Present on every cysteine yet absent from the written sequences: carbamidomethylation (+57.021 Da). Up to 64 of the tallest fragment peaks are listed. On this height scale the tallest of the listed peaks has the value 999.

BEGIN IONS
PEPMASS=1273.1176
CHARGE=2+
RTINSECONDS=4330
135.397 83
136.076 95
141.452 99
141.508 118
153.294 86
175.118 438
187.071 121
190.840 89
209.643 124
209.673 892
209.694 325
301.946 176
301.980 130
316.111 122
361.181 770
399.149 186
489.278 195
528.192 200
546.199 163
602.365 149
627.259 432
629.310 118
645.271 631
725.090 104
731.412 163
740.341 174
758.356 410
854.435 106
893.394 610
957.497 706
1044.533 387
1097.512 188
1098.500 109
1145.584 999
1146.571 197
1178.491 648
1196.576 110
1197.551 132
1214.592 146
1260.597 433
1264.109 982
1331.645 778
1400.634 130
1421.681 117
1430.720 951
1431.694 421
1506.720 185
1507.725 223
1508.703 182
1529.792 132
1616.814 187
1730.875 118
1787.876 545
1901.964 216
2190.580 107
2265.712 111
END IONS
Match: ETGEEVLGNSVVADTSPEELKGER
Est. probability: 99%
Mods: none
Formula: C105H173N29O44
Theoretical neutral mass: 2544.2191 Da
Precursor error: +0.6 ppm
Bonds covered: 17 of 23
Organism: Arabidopsis thaliana
Order not shown by the fragments: E1-E5, P17-E18, G22-E23
Fragment assignments:
- 175.118: y1+
- 361.181: y3+
- 489.278: y4+
- 602.365: y5+
- 731.412: y6+
- 957.497: y8+
- 1044.533: y9+
- 1145.584: y10+
- 1260.597: y11+
- 1331.645: y12+
- 1430.720: y13+
- 1529.792: y14+
- 1616.814: y15+
- 1730.875: y16+
- 1787.876: y17+
- 546.199: b5+
- 645.271: b6+
- 758.356: b7+
- 1214.592: b12+
- 1400.634: b14+
- 399.149: b4-H2O+
- 528.192: b5-H2O+
- 627.259: b6-H2O+
- 740.341: b7-H2O+
- 1097.512: b11-H2O+
- 1098.500: b11-NH3+
- 1196.576: b12-H2O+
- 1197.551: b12-NH3+
- 1264.109: precursor-H2O++
- 187.071: int GE
- 316.111: int GEE

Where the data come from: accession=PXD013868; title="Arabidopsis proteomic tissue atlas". Sample from Arabidopsis thaliana. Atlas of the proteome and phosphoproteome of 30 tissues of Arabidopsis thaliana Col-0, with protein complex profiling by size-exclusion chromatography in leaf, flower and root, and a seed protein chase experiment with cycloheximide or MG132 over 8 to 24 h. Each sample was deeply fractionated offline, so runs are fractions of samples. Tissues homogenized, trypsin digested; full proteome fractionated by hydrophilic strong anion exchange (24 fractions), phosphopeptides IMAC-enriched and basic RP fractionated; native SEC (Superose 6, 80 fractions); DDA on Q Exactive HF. The sample: strain: Columbia-0; genotype: wild type. Cleavage enzyme: trypsin. Fragmentation was carried out by HCD, with Q Exactive HF as the instrument.